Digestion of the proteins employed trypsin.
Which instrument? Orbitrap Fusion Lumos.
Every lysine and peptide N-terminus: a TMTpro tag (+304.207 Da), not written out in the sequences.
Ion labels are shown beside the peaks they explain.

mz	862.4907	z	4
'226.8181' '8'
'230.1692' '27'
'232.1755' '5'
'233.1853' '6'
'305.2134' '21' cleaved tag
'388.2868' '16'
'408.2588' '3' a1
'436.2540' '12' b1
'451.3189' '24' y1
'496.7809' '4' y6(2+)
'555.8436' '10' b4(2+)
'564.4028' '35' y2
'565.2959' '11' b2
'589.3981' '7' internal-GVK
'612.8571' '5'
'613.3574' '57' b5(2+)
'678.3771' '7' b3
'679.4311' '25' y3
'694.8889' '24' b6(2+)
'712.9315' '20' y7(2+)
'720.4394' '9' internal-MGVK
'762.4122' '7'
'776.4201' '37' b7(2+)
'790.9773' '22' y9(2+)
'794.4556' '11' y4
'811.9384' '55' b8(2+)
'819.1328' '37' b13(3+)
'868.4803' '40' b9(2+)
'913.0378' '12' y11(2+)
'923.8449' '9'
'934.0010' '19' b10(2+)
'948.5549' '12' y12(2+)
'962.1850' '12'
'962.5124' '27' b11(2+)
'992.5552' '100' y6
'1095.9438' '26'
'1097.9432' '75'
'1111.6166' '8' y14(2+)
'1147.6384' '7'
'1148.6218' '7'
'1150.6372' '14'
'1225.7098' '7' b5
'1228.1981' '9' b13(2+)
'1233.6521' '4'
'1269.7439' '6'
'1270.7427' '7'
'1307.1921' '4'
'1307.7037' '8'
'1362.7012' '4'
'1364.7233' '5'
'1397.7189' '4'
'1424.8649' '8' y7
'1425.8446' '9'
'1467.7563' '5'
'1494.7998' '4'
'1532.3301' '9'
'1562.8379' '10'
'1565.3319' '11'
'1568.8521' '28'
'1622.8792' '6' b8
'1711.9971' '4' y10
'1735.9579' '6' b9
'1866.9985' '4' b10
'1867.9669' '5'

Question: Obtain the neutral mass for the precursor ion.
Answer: 3445.934 Da, obtained as 4 × (m/z − 1.00728).

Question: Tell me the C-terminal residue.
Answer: The residue is lysine (K).

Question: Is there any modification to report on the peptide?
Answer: No, nothing to report.

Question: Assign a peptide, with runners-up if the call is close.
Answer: MELKDYYAIMGVKPTDDLK (0.99)

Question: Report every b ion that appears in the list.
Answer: b1, b2, b3, b4, b5, b6, b7, b8, b9, b10, b11 and b13.

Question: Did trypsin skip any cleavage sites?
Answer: The sequence shows 1: after K4.